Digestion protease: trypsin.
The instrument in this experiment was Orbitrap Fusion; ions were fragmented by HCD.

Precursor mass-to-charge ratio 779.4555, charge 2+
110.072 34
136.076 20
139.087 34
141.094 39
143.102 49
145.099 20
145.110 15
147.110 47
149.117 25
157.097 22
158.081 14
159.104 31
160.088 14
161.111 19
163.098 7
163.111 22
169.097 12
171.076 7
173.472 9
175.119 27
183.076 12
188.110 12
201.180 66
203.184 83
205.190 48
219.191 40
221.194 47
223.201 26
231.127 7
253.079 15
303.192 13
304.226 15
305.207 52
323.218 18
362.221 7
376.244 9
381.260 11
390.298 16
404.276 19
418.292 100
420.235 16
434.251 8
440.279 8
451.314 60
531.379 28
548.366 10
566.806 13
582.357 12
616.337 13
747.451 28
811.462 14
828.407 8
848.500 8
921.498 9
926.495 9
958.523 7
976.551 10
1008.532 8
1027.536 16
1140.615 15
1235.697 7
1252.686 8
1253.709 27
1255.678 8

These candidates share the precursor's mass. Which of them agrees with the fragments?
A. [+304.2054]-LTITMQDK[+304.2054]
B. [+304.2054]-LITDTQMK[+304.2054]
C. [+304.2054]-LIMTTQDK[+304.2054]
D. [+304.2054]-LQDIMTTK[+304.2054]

Option: B; peptide: [+304.2054]-LITDTQMK[+304.2054]. Matched b and y ions by option: 4 for A, 11 for B, 5 for C and 3 for D.

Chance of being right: 0.99
Peaks accounted for:
y1	451.31
y2	582.36
y4	811.46
y5	926.50
y6	1027.54
y7	1140.62
b1	418.29
b2	531.38
b4	747.45
b5	848.50
b6	976.55
a1	390.30